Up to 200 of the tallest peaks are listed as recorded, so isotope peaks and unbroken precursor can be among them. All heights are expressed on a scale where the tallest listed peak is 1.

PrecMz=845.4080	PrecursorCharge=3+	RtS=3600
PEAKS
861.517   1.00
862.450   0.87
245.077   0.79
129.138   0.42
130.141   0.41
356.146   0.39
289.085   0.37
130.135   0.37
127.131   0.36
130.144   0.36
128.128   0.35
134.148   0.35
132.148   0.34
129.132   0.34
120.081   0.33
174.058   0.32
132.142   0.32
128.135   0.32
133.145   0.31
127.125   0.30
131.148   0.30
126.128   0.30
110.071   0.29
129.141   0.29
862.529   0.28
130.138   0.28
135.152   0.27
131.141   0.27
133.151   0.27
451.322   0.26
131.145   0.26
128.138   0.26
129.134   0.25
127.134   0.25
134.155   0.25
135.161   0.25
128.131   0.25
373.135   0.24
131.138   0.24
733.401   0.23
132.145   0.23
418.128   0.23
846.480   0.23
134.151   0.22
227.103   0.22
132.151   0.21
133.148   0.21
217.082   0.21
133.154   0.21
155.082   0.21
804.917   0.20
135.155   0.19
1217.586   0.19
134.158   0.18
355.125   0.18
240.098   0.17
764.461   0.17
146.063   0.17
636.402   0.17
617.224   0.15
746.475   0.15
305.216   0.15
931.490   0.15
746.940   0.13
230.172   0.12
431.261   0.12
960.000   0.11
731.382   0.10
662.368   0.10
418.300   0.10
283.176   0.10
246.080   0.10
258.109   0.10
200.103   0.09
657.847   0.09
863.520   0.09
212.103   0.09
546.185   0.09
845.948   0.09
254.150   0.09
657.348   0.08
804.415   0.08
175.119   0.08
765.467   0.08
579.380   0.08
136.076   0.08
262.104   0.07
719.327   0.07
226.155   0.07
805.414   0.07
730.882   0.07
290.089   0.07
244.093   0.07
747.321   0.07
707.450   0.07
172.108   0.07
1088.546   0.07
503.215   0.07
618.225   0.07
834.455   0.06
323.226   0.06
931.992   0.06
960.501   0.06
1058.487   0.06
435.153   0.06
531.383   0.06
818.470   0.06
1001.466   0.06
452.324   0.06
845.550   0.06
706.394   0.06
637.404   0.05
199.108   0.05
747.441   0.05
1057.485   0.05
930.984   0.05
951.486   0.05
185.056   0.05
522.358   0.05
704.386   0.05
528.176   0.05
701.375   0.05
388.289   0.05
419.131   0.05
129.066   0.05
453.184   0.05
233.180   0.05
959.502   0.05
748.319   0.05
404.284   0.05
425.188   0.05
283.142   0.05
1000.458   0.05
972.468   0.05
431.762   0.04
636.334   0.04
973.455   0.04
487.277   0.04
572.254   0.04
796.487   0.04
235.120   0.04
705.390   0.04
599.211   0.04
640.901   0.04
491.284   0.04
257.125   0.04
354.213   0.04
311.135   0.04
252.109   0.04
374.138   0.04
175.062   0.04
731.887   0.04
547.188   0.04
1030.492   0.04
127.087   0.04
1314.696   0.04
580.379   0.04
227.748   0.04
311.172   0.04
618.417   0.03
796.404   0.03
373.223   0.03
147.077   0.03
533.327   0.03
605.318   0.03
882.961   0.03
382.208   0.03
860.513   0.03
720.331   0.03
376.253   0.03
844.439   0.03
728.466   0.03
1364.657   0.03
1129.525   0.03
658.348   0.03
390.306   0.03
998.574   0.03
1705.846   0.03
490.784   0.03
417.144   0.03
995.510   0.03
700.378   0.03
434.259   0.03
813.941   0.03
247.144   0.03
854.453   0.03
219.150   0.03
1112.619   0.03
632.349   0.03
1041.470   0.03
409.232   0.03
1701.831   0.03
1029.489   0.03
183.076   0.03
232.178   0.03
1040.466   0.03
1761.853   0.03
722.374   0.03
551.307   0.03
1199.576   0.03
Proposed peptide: [+42.0106]-MDEQAGPGVFFSNNHPGAGGAK[+304.2071]
Reliability: 0.99
Precursor error: +1.6 ppm; Explained intensity: 64%; From protein: Striatin (STRN, O43815); Order taken from the database: P7-V9, S12-N13, G17-A18
Annotation: 861.517 (y7+), 129.138 (tag reporter), 130.141 (tag reporter), 289.085 (b2+), 130.135 (tag reporter), 127.131 (tag reporter), 130.144 (tag reporter), 128.128 (tag reporter), 134.148 (tag reporter), 132.148 (tag reporter), 129.132 (tag reporter), 120.081 (Imm-F), 174.058 (b1+), 132.142 (tag reporter), 128.135 (tag reporter), 133.145 (tag reporter), 127.125 (tag reporter), 131.148 (tag reporter), 126.128 (tag reporter), 110.071 (Imm-H), 129.141 (tag reporter), 130.138 (tag reporter), 135.152 (tag reporter), 131.141 (tag reporter), 133.151 (tag reporter), 451.322 (y1+), 131.145 (tag reporter), 128.138 (tag reporter), 129.134 (tag reporter), 127.134 (tag reporter), 134.155 (tag reporter), 135.161 (tag reporter), 128.131 (tag reporter), 373.135 (int. DEQ), 131.138 (tag reporter), 132.145 (tag reporter), 418.128 (b3+), 134.151 (tag reporter), 132.151 (tag reporter), 133.148 (tag reporter), 133.154 (tag reporter), 135.155 (tag reporter), 134.158 (tag reporter), 355.125 (int. DEQ-H2O), 764.461 (y6+), 146.063 (a1+), 636.402 (y4+), 617.224 (b5+), 305.216 (cleaved tag), 431.261 (y7++), 960.000 (y17++ M+1), 731.382 (y12++ M+1), 657.847 (y11++ M+1), 212.103 (int. GPG), 546.185 (b4+), 254.150 (int. PGV), 657.348 (y11++), 804.415 (y13++), 765.467 (y6+ M+1), 579.380 (y3+), 730.882 (y12++), 290.089 (b2+ M+1), 618.225 (b5+ M+1), 960.501 (y17++ M+2), 452.324 (y1+ M+1), 637.404 (y4+ M+1), 930.984 (y16++), 522.358 (y2+), 528.176 (b4-H2O+), 419.131 (b3+ M+1), 453.184 (int. SNNH), 959.502 (y17++), 283.142 (int. AGPG), 431.762 (y7++ M+1), 599.211 (b5-H2O+), 257.125 (int. QAG), 374.138 (int. DEQ M+1), 175.062 (b1+ M+1), 731.887 (y12++ M+2), 547.188 (b4+ M+1), 580.379 (y3+ M+1), 311.172 (int. GPGV), 605.318 (y10-NH3++), 658.348 (y11++ M+2), 998.574 (y8+), 1112.619 (y9+), 722.374 (y12-NH3++)

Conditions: Sample source (organism): Homo sapiens. Sample details: material: cells. Cleaved with trypsin. Fragmentation method: HCD.